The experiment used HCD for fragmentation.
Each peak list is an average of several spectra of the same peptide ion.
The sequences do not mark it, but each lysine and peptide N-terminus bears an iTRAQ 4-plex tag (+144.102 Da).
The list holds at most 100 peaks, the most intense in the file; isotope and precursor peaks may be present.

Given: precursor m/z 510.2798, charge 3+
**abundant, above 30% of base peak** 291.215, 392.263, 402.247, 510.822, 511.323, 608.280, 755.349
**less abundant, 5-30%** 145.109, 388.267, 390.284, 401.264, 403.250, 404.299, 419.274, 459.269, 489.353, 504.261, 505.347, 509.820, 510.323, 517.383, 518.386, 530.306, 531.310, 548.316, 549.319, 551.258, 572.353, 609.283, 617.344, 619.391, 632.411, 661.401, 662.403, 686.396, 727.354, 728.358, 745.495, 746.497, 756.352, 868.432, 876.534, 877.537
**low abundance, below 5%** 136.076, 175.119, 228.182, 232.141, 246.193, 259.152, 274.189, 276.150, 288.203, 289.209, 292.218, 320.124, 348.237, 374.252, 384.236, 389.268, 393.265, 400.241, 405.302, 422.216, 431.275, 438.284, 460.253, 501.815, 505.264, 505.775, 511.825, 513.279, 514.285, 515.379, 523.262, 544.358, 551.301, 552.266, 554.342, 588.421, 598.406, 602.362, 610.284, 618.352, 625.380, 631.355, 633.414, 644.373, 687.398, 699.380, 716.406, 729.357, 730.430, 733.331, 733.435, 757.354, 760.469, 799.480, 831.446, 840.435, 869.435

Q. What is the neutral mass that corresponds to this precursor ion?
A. 1527.818 Da, found by subtracting 1.00728 from the m/z and multiplying the difference by 3.

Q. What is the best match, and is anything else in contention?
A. NYEGFILEQK (99%)

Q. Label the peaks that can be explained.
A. 291.215 is y1+ +K, 419.274 is y2+ +Q, 548.316 is y3+ +E, 661.401 is y4+ +L, 259.152 is b1+ +N, 422.216 is b2+ +Y, 551.258 is b3+ +E, 608.280 is b4+ +G, 755.349 is b5+ +F, 868.432 is b6+ +I, 274.189 is y1-NH3+, 401.264 is y2-H2O+, 402.247 is y2-NH3+, 530.306 is y3-H2O+, 644.373 is y4-NH3+, 523.262 is a3+, 727.354 is a5+, 840.435 is a6+, 136.076 is immonium Y, 145.109 is cleaved tag, 292.218 is y1+ isotope, 403.250 is y2-NH3+ isotope, 531.310 is y3-H2O+ isotope, 549.319 is y3+ isotope, 552.266 is b3+ isotope, 609.283 is b4+ isotope, 610.284 is b4+ 2nd isotope, 662.403 is y4+ isotope, 728.358 is a5+ isotope, 729.357 is a5+ 2nd isotope, 756.352 is b5+ isotope, 757.354 is b5+ 2nd isotope, 869.435 is b6+ isotope

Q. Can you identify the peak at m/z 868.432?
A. The m/z 868.432 peak is b6+, meaning the first 6 residues (NYEGFI), charge 1+.

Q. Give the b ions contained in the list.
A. b1, b2, b3, b4, b5 and b6.